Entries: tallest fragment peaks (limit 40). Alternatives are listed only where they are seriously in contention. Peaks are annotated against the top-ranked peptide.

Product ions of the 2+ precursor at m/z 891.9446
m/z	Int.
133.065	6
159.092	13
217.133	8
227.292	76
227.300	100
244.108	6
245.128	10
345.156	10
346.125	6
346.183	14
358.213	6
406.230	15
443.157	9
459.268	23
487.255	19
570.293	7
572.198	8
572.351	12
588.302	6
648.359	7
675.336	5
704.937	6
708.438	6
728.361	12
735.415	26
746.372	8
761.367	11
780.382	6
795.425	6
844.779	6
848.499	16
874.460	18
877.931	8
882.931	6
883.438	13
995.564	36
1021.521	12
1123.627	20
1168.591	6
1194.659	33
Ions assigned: 995.564 (y8); 1194.659 (y10); 735.415 (y6); 459.268 (y4); 1123.627 (y9); 848.499 (y7); 346.183 (y3); 883.438 (p-NH3^2+); 159.092 (imm(W)); 572.351 (y5); 345.156 (b3); 244.108 (b2); 882.931 (p-H2O^2+); 346.125 (TDE internal)
Candidate peptides: {"WGTDEAQFIYILGNR": "near certain, 99%"}
Mass error: +0.5 ppm | Explained intensity: 38% | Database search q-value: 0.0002 | Taxon: Homo sapiens | Measured neutral mass: 1781.875 Da

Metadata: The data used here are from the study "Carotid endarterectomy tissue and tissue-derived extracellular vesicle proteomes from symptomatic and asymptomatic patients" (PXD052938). The sample material stems from Homo sapiens. Carotid endarterectomy specimens from symptomatic and asymptomatic patients were dissected into the maximally diseased plaque zone and adjacent marginal zones. Extracellular vesicles were isolated from each region and profiled by label-free proteomics alongside a subset of intact tissues. The aim is to see how the plaque vesicle proteome differs by symptom status and tissue region. The digest was prepared with trypsin. Instrument: Orbitrap Exploris 480 (fragmentation by HCD).